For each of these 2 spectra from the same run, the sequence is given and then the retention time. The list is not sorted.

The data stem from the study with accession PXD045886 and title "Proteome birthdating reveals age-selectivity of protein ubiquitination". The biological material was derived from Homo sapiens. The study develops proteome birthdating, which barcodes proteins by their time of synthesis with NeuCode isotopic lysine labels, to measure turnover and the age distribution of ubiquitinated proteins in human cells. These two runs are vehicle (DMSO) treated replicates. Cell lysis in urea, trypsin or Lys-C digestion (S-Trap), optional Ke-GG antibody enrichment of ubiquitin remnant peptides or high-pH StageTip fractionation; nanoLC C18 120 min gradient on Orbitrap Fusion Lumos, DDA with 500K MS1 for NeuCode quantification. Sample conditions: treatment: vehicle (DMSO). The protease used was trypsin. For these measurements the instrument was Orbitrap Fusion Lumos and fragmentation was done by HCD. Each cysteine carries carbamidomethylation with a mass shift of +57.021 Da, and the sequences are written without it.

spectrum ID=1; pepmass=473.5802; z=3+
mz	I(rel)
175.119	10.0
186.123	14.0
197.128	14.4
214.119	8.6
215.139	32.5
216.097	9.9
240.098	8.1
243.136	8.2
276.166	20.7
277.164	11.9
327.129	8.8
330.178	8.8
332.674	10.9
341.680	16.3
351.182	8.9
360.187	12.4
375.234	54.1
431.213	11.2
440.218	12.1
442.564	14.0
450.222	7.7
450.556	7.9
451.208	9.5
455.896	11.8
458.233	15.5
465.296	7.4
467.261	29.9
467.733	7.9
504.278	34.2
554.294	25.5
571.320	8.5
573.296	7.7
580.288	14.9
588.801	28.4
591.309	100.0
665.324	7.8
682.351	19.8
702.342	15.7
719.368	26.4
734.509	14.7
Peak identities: [(175.119, "y1"), (276.166, "y2"), (375.234, "y3"), (504.278, "y4"), (591.309, "y5"), (719.368, "y6"), (360.187, "y6++"), (467.733, "y8++"), (588.801, "y9++"), (243.136, "b2"), (458.233, "b7++"), (573.296, "y5-H2O"), (702.342, "y6-NH3"), (351.182, "y6-H2O++"), (580.288, "y9-NH3++"), (467.261, "b3-H2O"), (554.294, "b4-H2O"), (682.351, "b5-H2O"), (341.680, "b5-H2O++"), (215.139, "a2"), (216.097, "internal-SQ"), (330.178, "internal-K[GG]S"), (571.320, "internal-IK[GG]SQ")]
Possible peptides: {"EIK[GG]SQQSEVTR": "near certain"}
Retention time: 6.7 min

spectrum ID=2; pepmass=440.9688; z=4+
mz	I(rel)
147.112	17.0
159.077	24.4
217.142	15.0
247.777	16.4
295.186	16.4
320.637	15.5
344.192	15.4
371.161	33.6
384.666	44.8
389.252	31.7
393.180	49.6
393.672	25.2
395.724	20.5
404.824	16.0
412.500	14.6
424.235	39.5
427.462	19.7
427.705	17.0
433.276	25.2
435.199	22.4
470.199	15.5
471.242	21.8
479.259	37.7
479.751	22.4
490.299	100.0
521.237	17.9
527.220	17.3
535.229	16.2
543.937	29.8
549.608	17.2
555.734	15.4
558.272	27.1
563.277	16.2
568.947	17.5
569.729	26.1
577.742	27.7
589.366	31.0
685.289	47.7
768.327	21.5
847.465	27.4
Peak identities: [(147.112, "y1"), (389.252, "y2"), (490.299, "y3"), (589.366, "y4"), (295.186, "y4++"), (395.724, "y7++"), (847.465, "y8"), (424.235, "y8++"), (159.077, "b2"), (470.199, "b5"), (685.289, "b7"), (393.672, "b8++"), (479.259, "y9-H2O++"), (479.751, "y9-NH3++"), (768.327, "b8-H2O"), (384.666, "b8-H2O++"), (577.742, "b13-H2O++"), (344.192, "internal-TK[GG]")]
Possible peptides: {"ASSHSSQTQGGGSVTK[GG]K": "very likely"}
Retention time: 3.8 min